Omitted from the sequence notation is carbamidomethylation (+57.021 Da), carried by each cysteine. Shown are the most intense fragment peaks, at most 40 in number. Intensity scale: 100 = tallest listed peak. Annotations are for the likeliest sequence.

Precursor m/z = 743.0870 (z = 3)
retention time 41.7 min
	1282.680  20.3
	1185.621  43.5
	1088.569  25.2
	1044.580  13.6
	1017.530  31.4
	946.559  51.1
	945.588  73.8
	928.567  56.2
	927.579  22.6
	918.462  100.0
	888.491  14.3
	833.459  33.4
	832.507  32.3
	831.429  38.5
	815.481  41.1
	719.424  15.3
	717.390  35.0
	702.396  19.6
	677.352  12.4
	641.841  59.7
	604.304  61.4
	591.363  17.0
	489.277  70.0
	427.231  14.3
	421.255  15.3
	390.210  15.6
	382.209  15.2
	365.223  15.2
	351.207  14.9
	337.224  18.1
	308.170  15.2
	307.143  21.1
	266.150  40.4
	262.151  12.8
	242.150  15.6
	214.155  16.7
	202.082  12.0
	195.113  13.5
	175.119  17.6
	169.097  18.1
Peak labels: 175.119 (y1 +R), 262.151 (y2 +S), 390.210 (y3 +Q), 489.277 (y4 +V), 604.304 (y5 +D), 717.390 (y6 +L), 831.429 (y7 +N), 918.462 (y8 +S), 1017.530 (y9 +V), 1088.569 (y10 +A), 1185.621 (y11 +P), 1282.680 (y12 +P), 641.841 (y12^2+), 242.150 (b2 +QL), 719.424 (b7), 832.507 (b8 +L), 945.588 (b9 +L), 337.224 (b3-H2O), 702.396 (b7-NH3), 351.207 (b7-H2O^2+), 815.481 (b8-NH3), 927.579 (b9-H2O), 928.567 (b9-NH3), 214.155 (a2), 169.097 (int PA), 195.113 (int PP), 202.082 (int SN), 266.150 (int PPA), 308.170 (int GIH), 421.255 (int LGIH)
Suggested sequence: QLLGIHGLLPPAVSNLDVQSR [0.99]
Modified residues: none
Chemical formula: C99H167N29O29
Calculated monoisotopic mass: 2226.2485 Da
Precursor mass error: -4.2 ppm
Share of listed intensity explained: 82%
Bonds covered: 15 of 20
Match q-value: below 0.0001
From protein: Malic enzyme (A0A068Y2R7)
Residues: 44-64
Taxon: Echinococcus multilocularis
Residues the ladder does not order: Q1-L2, L3-G7

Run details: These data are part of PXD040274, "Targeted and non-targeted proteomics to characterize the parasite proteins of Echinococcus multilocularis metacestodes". The sample analysed here came from Echinococcus multilocularis. The sample: material: metacestode vesicle tissue; method: nanoLC C18, Q Exactive, data-dependent label-free. The enzyme used for digestion was trypsin. Fragmentation was carried out by HCD.